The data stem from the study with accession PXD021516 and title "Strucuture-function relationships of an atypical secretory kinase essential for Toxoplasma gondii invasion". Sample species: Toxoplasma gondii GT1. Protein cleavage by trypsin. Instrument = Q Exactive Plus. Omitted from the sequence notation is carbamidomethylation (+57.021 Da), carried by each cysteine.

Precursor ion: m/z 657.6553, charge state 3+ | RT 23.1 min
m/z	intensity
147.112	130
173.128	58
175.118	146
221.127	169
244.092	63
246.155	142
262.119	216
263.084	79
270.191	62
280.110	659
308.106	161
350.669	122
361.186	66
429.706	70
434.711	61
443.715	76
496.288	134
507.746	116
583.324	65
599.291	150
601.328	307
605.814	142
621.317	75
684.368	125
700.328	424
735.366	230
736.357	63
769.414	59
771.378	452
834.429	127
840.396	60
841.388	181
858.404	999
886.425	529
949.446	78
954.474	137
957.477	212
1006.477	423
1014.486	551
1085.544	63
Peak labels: y1 +R (175.118), y2 +A (246.155), y5 +SEH (599.291), y6 +T (700.328), y6++ (350.669), y7 +A (771.378), y8 +S (858.404), y8++ (429.706), y9 +V (957.477), y10 +Q (1085.544), b2 +RL (270.191), b4 +PE (496.288), b5 +S (583.324), b6 +T (684.368), b8 +SD (886.425), b8++ (443.715), b9 +Q (1014.486), b9++ (507.746), y8-H2O (840.396), y8-NH3 (841.388), b8-H2O++ (434.711), int(DQ) (244.092)
Proposed peptide: RLPESTSDQVSATSEHAR
Probability correct: 99%
Modifications: none; Chemical formula: C79H131N27O32; Monoisotopic mass: 1969.9453 Da; Intensity explained: 60%; Backbone bonds with an ion: 12 of 17; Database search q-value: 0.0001; Protein: Transmembrane protein (TGGT1_230510, S7V2W8); Observed mass: 1969.944 Da